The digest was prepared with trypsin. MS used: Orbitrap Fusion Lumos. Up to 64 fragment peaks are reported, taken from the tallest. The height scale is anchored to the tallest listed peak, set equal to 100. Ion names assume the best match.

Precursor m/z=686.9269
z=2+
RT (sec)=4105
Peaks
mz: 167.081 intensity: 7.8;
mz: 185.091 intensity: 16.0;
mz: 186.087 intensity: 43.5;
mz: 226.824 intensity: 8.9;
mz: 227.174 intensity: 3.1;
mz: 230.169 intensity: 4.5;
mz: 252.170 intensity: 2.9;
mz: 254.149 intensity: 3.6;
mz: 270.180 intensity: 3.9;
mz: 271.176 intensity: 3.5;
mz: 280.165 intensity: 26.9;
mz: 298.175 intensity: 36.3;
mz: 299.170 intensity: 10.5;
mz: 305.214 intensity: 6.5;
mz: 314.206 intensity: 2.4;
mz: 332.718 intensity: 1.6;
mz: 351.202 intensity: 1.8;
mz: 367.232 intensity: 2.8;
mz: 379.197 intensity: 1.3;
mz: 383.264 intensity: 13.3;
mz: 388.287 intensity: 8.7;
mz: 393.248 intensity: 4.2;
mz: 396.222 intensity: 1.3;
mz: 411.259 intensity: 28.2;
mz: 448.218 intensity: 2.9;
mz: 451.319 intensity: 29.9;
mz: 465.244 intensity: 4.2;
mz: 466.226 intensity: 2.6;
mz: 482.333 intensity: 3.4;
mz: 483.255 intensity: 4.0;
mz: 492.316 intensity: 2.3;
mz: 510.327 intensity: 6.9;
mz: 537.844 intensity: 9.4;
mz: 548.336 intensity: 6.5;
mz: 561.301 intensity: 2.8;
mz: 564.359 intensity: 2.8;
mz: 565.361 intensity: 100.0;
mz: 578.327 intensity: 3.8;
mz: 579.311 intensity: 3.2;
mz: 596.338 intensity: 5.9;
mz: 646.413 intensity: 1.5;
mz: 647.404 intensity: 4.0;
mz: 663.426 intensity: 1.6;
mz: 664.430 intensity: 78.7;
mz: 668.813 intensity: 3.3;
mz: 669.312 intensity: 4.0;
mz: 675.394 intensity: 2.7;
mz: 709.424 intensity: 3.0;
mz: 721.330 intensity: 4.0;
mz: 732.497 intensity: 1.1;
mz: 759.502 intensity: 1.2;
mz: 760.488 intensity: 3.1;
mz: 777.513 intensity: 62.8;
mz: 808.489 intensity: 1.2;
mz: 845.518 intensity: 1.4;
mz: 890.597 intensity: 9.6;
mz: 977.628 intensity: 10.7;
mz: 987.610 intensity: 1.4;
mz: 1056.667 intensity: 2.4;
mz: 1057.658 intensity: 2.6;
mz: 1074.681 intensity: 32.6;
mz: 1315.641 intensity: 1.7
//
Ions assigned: 451.319 [y1 +K(+304.21)]; 565.361 [y2 +N]; 664.430 [y3 +V]; 777.513 [y4 +L]; 890.597 [y5 +I]; 977.628 [y6 +S]; 1074.681 [y7 +P]; 537.844 [y7^2+]; 186.087 [b2 +AN]; 299.170 [b3 +I]; 396.222 [b4 +P]; 483.255 [b5 +S]; 596.338 [b6 +I]; 709.424 [b7 +L]; 808.489 [b8 +V]; 548.336 [y2-17]; 647.404 [y3-17]; 759.502 [y4-18]; 760.488 [y4-17]; 1056.667 [y7-18]; 1057.658 [y7-17]; 379.197 [b4-17]; 465.244 [b5-18]; 466.226 [b5-17]; 578.327 [b6-18]; 579.311 [b6-17]; 271.176 [a3]; 167.081 [internal PS-18]; 185.091 [internal PS]; 227.174 [internal IL]; 280.165 [internal IPS-18]; 298.175 [internal IPS]; 314.206 [internal SIL]; 411.259 [internal IPSI]; 510.327 [internal PSILV]; 305.214 [intact tag]
Proposed peptides:
1. ANIPSILVNK(+304.21) - moderate, 70%
2. ANIPSIIVNK(+304.21) - very low, 25%
I/L variants: identical fragment masses.